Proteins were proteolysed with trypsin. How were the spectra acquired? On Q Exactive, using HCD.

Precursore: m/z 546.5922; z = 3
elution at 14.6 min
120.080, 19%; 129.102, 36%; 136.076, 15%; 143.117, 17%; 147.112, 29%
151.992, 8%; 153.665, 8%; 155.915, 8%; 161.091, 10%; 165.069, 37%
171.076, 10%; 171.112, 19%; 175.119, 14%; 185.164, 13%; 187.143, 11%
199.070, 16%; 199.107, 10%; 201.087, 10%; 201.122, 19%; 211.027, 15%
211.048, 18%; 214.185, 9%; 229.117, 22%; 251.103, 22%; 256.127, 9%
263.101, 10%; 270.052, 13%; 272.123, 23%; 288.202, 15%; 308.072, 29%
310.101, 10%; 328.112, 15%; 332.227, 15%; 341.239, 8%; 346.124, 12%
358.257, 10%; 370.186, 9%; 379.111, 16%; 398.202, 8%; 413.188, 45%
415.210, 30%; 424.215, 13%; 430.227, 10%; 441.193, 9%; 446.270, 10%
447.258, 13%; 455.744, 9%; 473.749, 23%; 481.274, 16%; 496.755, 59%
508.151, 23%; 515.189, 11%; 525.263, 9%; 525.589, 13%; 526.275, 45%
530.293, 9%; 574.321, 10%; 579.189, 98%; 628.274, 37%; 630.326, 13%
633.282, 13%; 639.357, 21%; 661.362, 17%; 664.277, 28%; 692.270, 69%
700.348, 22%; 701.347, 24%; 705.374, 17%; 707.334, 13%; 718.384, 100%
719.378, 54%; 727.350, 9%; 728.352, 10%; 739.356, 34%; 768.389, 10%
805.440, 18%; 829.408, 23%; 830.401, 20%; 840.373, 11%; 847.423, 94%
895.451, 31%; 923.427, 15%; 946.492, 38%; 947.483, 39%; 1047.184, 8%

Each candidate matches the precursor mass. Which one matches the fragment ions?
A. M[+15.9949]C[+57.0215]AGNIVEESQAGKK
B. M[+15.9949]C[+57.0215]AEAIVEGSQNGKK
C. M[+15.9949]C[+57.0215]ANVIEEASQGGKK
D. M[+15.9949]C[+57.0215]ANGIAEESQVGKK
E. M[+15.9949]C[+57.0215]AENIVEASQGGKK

B. Matched b and y ions stand at 5 for A, 16 for B, 5 for C, 5 for D and 6 for E.

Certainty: confident
Fragment assignments:
  718.384 y7
  579.189 b5
  847.423 y8
  692.270 b6
  946.492 y9
  628.274 b6-64
  129.102 y1-18
  415.210 y8-18(2+)
  308.072 b2
  147.112 y1
  664.277 a6
  701.347 y7-17
  829.408 y8-18
  508.151 b4
  473.749 y9(2+)
  272.123 internal-AEA
  830.401 y8-17
  661.362 y6
  379.111 b3
  332.227 y3
  424.215 y8(2+)
  630.326 y12(2+)
  515.189 b5-64
  446.270 y4
  530.293 y10(2+)